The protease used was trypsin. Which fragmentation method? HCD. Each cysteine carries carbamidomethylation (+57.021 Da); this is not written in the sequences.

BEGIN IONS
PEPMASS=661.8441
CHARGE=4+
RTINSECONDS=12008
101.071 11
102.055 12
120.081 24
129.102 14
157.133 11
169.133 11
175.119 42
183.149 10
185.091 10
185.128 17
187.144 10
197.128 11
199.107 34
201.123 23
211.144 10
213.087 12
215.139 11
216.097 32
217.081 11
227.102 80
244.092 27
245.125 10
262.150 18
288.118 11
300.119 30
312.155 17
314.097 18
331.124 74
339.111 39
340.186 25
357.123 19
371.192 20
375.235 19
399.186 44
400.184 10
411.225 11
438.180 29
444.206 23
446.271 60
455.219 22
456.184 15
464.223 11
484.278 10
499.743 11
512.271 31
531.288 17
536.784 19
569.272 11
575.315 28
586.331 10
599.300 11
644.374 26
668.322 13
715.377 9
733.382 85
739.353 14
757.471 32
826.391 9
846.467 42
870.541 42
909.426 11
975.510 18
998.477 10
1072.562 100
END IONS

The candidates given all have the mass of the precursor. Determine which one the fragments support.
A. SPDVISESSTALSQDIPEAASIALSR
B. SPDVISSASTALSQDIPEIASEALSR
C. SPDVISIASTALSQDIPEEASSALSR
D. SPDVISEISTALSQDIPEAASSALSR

It's B: SPDVISSASTALSQDIPEIASEALSR.

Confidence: 90%
Interpreted peaks: 101.071 = immonium Q; 102.055 = immonium E; 157.133 = internal AL-CO; 175.119 = y1; 183.149 = internal IP-CO; 185.091 = b2; 185.128 = internal AL; 199.107 = internal PE-CO; 201.123 = internal IS; 211.144 = internal IP; 213.087 = internal PD; 216.097 = internal SQ; 217.081 = internal SE; 227.102 = internal PE; 244.092 = internal QD; 245.125 = y2-NH3; 262.150 = y2; 288.118 = internal ASE; 300.119 = b3; 312.155 = internal PDV; 331.124 = internal SQD; 340.186 = internal IPE; 371.192 = a4; 375.235 = y3; 399.186 = b4; 411.225 = internal PEIA; 444.206 = internal LSQD; 446.271 = y4; 484.278 = a5; 512.271 = b5; 536.784 = y10++; 575.315 = y5; 599.300 = b6; 668.322 = b7-H2O; 715.377 = y7-H2O; 733.382 = y7; 826.391 = b9-H2O; 846.467 = y8; 975.510 = y9; 998.477 = b11-H2O; 1072.562 = y10